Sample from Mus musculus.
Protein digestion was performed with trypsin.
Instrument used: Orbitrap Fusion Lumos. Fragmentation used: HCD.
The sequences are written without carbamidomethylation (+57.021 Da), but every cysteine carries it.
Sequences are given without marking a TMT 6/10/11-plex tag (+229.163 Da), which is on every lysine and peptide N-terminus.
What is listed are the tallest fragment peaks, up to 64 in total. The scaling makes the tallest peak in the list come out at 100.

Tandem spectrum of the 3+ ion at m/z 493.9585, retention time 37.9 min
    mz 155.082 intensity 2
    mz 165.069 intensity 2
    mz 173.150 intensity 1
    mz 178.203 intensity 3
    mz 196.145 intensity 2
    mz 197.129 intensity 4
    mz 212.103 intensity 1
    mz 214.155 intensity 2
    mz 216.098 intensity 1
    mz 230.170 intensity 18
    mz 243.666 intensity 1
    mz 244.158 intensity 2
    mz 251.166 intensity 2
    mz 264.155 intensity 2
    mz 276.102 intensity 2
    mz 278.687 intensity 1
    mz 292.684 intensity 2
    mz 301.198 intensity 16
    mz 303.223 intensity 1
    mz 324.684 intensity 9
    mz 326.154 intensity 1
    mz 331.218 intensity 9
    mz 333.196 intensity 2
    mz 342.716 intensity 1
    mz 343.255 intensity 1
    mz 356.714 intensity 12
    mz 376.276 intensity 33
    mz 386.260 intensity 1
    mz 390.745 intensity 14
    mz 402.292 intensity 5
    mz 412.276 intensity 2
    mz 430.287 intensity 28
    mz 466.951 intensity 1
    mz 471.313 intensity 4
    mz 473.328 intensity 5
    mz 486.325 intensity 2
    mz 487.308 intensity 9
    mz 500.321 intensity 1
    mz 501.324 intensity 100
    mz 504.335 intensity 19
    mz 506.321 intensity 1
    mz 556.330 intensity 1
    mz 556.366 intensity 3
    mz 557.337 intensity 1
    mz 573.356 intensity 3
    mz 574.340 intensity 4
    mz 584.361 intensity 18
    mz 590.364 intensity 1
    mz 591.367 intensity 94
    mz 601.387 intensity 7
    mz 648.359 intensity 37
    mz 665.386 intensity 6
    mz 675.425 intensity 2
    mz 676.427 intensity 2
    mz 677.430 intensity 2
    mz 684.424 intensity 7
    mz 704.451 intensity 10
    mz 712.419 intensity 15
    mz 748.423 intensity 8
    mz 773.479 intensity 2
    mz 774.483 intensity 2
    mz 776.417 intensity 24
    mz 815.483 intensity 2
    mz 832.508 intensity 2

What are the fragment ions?
int(SQ) at 216.098, intact tag at 230.170, y2-17^2+ at 244.158, int(M[Oxidation]Q) at 276.102, a1 at 303.223, b1 at 331.218, y1 at 376.276, a2 at 402.292, b2-18 at 412.276, b2 at 430.287, a3 at 473.328, y2-18 at 486.325, y2-17 at 487.308, b3 at 501.324, y2 at 504.335, y3-18 at 573.356, y3-17 at 574.340, b4-64 at 584.361, y3 at 591.367, b4 at 648.359, y4 at 704.451, b5-64 at 712.419, a5 at 748.423, b5 at 776.417, y5-17 at 815.483, y5 at 832.508

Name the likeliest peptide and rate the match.
TVAM[Oxidation]QISQK, 99%

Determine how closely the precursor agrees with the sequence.
Expected m/z 493.9584; deviation +0.3 ppm.

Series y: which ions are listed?
y1, y2, y3, y4 and y5.